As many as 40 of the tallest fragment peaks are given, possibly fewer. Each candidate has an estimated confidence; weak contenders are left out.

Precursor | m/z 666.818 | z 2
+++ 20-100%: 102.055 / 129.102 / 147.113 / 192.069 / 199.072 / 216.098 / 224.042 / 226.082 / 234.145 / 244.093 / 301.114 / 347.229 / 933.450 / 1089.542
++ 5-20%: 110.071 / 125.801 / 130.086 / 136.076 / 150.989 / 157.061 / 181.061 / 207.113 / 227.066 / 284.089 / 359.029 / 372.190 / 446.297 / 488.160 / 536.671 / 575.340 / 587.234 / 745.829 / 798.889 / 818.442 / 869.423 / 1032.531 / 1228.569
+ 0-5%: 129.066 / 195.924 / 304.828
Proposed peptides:
* NEGVDNEEVISK	99%
Monoisotopic mass: 1331.6205 Da | Explained intensity: 72% | Cleavages seen: 8 of 11 | Organism: Bacillus subtilis | Order taken from the database: N1-E2, D5-E7
Peak assignments:
imm. E 102.055
y1-H2O 129.102
y1-NH3 130.086
y1 147.113
a2 216.098
b2-H2O 226.082
b2-NH3 227.066
y2 234.145
b2 244.093
b3-NH3 284.089
b3 301.114
y3 347.229
y4 446.297
internal DNEE 488.160
y5 575.340
y8 933.450
y10 1089.542

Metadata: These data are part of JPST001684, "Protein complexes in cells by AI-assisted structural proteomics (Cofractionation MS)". The sample was obtained from Bacillus subtilis subsp. subtilis str. 168. Sample details: strain: 168. Digestion of the proteins employed trypsin. Instrument | Q Exactive.